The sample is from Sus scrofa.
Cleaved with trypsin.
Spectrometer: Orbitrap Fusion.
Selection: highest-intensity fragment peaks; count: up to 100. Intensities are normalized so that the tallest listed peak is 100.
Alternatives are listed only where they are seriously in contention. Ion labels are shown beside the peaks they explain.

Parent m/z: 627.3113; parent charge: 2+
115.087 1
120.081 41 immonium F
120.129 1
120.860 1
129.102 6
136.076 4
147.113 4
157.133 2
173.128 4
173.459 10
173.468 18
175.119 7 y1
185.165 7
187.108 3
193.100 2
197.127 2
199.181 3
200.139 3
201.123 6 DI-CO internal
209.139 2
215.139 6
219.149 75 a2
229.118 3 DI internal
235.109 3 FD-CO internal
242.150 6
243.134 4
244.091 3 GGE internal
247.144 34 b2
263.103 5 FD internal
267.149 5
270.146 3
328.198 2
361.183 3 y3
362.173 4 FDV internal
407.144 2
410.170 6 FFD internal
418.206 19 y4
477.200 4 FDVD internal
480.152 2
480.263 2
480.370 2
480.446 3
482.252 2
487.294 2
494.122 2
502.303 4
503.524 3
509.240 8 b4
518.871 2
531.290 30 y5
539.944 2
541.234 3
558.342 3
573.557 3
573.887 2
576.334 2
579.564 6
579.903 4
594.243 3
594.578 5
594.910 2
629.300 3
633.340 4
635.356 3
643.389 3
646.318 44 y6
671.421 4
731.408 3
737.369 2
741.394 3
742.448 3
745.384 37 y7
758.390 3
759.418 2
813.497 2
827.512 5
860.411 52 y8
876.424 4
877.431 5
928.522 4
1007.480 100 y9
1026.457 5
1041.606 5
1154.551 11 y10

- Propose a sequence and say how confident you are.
  VFFDVDIGGER - firm